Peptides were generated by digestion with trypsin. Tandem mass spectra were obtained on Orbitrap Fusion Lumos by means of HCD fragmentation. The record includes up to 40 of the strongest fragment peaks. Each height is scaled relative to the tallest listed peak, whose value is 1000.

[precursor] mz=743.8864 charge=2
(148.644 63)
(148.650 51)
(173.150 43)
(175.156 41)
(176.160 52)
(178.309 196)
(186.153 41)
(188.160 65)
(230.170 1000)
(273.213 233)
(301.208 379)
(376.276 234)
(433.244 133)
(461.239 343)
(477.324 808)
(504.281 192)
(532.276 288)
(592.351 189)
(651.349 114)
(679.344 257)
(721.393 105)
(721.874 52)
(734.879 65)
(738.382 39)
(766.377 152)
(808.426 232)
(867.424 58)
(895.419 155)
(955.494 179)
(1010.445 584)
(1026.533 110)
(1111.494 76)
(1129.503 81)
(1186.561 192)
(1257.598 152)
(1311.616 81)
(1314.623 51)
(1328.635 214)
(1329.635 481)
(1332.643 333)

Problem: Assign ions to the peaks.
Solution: y1+ (376.276) | y2+ (477.324) | y3+ (592.351) | y4+ (721.393) | y5+ (808.426) | y6+ (955.494) | y7+ (1026.533) | y8+ (1186.561) | b1+ (301.208) | b2+ (461.239) | b3+ (532.276) | b4+ (679.344) | b5+ (766.377) | b6+ (895.419) | b7+ (1010.445) | b8+ (1111.494) | a1+ (273.213) | a2+ (433.244) | a3+ (504.281) | a4+ (651.349) | a5+ (738.382) | a6+ (867.424) | precursor-H2O++ (734.879) | intact tag (230.170)

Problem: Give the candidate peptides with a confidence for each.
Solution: [TMT6plex]-AC[Carbamidomethyl]AFSEDTK[TMT6plex] (99%)

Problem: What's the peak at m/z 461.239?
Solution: mz=461.239; ion=b2+; description=the first 2 residues (AC), charge 1+

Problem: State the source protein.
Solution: Serine-threonine kinase receptor-associated protein (At1g52730, Q9SSS7), residues 107 to 115.

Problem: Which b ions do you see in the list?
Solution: b1, b2, b3, b4, b5, b6, b7 and b8.